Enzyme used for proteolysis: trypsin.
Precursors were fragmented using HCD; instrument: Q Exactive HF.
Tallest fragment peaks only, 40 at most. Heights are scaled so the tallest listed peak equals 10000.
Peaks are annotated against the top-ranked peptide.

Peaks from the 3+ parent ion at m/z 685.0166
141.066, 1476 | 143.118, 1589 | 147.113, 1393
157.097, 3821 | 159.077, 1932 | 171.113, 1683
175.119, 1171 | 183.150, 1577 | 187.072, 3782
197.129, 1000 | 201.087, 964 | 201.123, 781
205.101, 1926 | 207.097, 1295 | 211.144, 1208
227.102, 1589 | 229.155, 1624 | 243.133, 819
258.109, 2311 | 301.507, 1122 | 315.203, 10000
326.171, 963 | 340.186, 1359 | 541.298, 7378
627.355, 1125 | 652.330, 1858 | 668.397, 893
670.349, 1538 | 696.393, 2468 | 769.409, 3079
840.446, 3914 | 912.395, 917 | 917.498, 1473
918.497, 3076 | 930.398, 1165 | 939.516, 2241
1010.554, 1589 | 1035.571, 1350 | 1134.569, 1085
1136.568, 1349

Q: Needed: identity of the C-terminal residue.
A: Lysine, symbol K.

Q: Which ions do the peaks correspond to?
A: 147.113 [y1 +K], 315.203 [y3 +PA], 541.298 [y5 +PE], 769.409 [y7 +VE], 840.446 [y8 +A], 939.516 [y9 +V], 1010.554 [y10 +A], 187.072 [b2 +GE], 258.109 [b3 +A], 930.398 [b9], 201.123 [y2-NH3], 652.330 [y6-H2O], 912.395 [b9-H2O], 159.077 [a2], 143.118 [int(AV-CO)], 171.113 [int(AV)], 201.087 [int(EA)], 227.102 [int(EP)], 243.133 [int(EI)], 326.171 [int(VEP)]

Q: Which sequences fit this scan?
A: GEAAEEITEIAVAVEPEPAK (99%)

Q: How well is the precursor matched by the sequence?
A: Theoretical m/z 685.0160; mass error +0.8 ppm.

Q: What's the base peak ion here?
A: The peak at m/z 315.203 is assigned to y3, which represents the last 3 residues (PAK), charge 1+.

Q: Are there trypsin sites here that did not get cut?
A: Missed sites: 0.